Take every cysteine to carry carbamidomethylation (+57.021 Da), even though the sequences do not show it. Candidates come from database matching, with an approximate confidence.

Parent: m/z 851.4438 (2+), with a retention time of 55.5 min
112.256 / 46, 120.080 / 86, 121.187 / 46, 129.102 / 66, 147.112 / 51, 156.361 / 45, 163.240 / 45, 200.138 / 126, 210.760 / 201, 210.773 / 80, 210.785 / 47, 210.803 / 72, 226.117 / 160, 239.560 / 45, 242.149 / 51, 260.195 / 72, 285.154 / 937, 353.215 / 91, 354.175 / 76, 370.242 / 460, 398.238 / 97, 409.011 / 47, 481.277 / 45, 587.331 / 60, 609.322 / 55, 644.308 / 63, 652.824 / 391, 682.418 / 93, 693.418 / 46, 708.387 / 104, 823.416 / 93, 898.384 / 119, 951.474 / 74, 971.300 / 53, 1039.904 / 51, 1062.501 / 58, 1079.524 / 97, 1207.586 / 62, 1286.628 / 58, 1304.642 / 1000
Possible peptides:
1. IGNIPQQQDVSDFLK [firm]
Mods: none; Chemical formula: C75H120N20O25; Theoretical neutral mass: 1700.8733 Da; Explained intensity: 74%; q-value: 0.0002
Peaks accounted for:
- y11, 1304.642
- b3, 285.154
- a4, 370.242
- y11(2+), 652.824
- internal PQ, 226.117
- y6, 708.387
- b4, 398.238
- y9, 1079.524
- y7, 823.416
- imm. F, 120.080
- internal PQQ, 354.175
- y8, 951.474
- y2, 260.195
- y1-H2O, 129.102
- y11-NH3(2+), 644.308
- y10, 1207.586
- y11-H2O, 1286.628
- y9-NH3, 1062.501
- y5, 609.322
- y1, 147.112

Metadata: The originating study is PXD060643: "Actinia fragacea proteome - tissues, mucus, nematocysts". The sample was taken from Actinia fragacea. Sample details: extract: SDT buffer protein extract, trypsin digest. The proteins had been digested by trypsin. The measurements were made on Q Exactive HF.